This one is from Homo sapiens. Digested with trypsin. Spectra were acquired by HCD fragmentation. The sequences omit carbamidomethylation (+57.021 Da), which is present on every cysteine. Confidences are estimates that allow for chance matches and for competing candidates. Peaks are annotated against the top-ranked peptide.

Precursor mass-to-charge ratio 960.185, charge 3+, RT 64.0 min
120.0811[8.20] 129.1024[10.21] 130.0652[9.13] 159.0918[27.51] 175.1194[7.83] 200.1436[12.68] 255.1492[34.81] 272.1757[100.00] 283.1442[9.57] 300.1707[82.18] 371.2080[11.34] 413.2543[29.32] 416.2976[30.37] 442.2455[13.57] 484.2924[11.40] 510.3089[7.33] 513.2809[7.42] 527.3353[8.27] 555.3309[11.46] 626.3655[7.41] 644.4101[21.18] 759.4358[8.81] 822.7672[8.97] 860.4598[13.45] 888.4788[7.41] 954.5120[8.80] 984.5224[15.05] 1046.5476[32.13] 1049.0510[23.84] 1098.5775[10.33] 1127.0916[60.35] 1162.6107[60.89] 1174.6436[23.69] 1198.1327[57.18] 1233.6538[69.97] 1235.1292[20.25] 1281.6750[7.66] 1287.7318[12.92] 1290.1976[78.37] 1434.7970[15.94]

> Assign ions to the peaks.
- 175.1194: y1 +R
- 416.2976: y3 +KL
- 644.4101: y5 +LD
- 759.4358: y6 +D
- 888.4788: y7 +E
- 1046.5476: y9 +SA
- 1174.6436: y10 +K
- 1287.7318: y11 +I
- 1434.7970: y12 +F
- 984.5224: y16++
- 1049.0510: y17++ +E
- 1098.5775: y18++ +V
- 1127.0916: y19++ +G
- 1162.6107: y20++ +A
- 1198.1327: y21++ +A
- 1233.6538: y22++ +A
- 822.7672: y22+++
- 1290.1976: y23++ +L
- 860.4598: y23+++
- 300.1707: b2 +WL
- 413.2543: b3 +L
- 484.2924: b4 +A
- 555.3309: b5 +A
- 626.3655: b6 +A
- 1281.6750: y23-NH3++
- 272.1757: a2
- 527.3353: a5
- 954.5120: precursor-NH3+++
- 120.0811: imm F
- 159.0918: imm W

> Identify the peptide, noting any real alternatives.
1. WLLAAAGVEFEEKFIKSAEDLDKLR, 0.99